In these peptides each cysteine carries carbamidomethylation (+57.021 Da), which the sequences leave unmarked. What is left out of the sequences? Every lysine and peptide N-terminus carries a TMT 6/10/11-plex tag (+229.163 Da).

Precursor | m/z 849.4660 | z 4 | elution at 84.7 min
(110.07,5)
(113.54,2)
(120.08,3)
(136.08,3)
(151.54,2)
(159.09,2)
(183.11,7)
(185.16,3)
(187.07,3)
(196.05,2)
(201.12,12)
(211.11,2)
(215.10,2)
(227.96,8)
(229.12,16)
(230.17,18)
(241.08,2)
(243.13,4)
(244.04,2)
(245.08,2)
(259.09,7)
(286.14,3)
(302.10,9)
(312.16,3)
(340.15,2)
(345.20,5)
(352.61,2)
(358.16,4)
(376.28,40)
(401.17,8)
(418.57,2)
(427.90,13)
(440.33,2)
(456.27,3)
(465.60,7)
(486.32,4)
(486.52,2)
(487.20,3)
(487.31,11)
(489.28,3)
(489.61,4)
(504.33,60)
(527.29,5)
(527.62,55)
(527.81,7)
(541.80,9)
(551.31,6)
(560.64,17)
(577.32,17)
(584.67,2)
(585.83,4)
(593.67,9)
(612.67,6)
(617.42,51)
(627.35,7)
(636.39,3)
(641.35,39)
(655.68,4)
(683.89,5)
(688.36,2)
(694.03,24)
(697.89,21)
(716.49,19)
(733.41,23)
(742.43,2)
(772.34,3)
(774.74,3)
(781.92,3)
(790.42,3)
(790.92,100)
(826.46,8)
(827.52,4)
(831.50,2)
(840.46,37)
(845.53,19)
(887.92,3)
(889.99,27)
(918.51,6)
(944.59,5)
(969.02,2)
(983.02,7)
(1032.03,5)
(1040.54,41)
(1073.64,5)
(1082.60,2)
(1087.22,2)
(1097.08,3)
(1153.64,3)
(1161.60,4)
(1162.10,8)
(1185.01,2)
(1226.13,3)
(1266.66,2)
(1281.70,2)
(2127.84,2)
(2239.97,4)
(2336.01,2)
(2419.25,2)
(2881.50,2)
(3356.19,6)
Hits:
* DKENHAQIADVVGEDLEEVEVLQK - 0.99
Mods: only the fixed ones
Elemental formula: C139[13C]12H247N34[15N]3O50
Calculated monoisotopic mass: 3393.8236 Da
Bonds covered: 21 of 23
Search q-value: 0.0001
Protein: Spectrin alpha chain (alpha-Spec, P13395)
Position in protein: 1091-1114
Observed mass: 3393.835 Da
Fragment assignments: 110.07: imm. H, 187.07: internal AD, 201.12: internal DL-CO, 215.10: internal DV, 229.12: internal DL, 230.17: tag ion, 241.08: internal EE-H2O, 243.13: internal LE, 245.08: internal ED, 259.09: internal EE, 286.14: internal ADV, 302.10: internal GED, 340.15: internal EDL-H2O, 345.20: b(1), 358.16: internal EDL, 376.28: y(1), 401.17: internal VGED, 427.90: b(7)(3+), 465.60: b(8)(3+), 486.32: y(2)-H2O, 487.20: internal EDLE, 487.31: y(2)-NH3, 489.28: b(9)(3+), 489.61: b(9)(3+) M+1, 504.33: y(2), 527.62: b(10)(3+), 541.80: b(5)(2+), 560.64: b(11)(3+), 577.32: b(6)(2+), 593.67: b(12)(3+), 612.67: b(13)(3+), 617.42: y(3), 641.35: b(7)(2+), 655.68: b(14)(3+), 694.03: b(15)(3+), 697.89: b(8)(2+), 716.49: y(4), 733.41: b(9)(2+), 774.74: b(17)(3+), 781.92: b(10)-H2O(2+), 790.92: b(10)(2+), 827.52: y(5)-H2O, 831.50: b(3), 840.46: b(11)(2+), 845.53: y(5), 889.99: b(12)(2+), 918.51: b(13)(2+), 944.59: y(6), 983.02: b(14)(2+), 1032.03: b(15)-NH3(2+), 1040.54: b(15)(2+), 1073.64: y(7), 1082.60: b(5), 1097.08: b(16)(2+), 1153.64: b(6), 1161.60: b(17)(2+), 1162.10: b(17)(2+) M+1, 1226.13: b(18)(2+), 1266.66: b(19)-H2O(2+), 1281.70: b(7)

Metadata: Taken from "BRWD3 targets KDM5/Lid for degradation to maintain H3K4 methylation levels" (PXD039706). The biological material was derived from Drosophila melanogaster. The sample: material: embryos; time: 18-24 h after egg laying; extract: anti-HA immunoprecipitation; mixed conditions: BRWD3-HA IP and Oregon-R control IP, 3 replicates each. The enzyme used for digestion was trypsin. Fragment spectra were generated by HCD and measured on Orbitrap Fusion.